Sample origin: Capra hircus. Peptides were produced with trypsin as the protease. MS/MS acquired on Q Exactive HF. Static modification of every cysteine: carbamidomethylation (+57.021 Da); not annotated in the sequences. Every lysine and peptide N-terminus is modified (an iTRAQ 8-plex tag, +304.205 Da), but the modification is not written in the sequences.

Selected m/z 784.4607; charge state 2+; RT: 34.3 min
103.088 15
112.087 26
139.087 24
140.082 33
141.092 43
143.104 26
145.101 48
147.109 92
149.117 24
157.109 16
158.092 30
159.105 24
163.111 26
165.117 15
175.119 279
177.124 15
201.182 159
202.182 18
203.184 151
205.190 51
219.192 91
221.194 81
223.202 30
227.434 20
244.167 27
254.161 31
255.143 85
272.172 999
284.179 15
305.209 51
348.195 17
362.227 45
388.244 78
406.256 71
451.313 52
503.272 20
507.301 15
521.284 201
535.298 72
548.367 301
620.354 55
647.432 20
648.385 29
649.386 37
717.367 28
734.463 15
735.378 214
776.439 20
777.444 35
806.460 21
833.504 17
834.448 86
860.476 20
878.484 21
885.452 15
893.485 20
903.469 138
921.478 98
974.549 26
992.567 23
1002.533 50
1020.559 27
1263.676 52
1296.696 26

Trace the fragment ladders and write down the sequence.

The 2+ precursor ion, m/z 784.4607, has neutral mass 1566.907 Da.

For the y series, read from the C-terminus and start from water plus a proton (19.018):
y1 451.313: +432.295 = K(+304.21)
y2 548.367: +97.054 = P
y3 647.432: +99.065 = V
y4 734.463: +87.031 = S
MH+ exceeds the last y ion by 833.45, corresponding to residues left unassigned

b series, read from the N-terminus, beginning at a proton (1.007):
b1 406.256: +405.249 = T with the terminal +304.21
b2 521.284: +115.028 = D
b3 620.354: +99.070 = V
b4 735.378: +115.024 = D
b5 834.448: +99.070 = V
b6 921.478: +87.030 = S
b7 1020.559: +99.081 = V
The last b ion falls 529.34 short of MH+ minus water, which corresponds to a mass that would fit K(+304.21) + P

Match = TDVDVSVPK, mass (calc.) = 1566.908 Da.

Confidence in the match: secure
Fragment matches:
- y1 +K, 451.313
- y2 +P, 548.367
- y3 +V, 647.432
- y4 +S, 734.463
- b1 +T, 406.256
- b2 +D, 521.284
- b3 +V, 620.354
- b4 +D, 735.378
- b5 +V, 834.448
- b6 +S, 921.478
- b7 +V, 1020.559
- b2-H2O, 503.272
- b4-H2O, 717.367
- b6-H2O, 903.469
- b7-H2O, 1002.533
- a6, 893.485
- tag ion, 305.209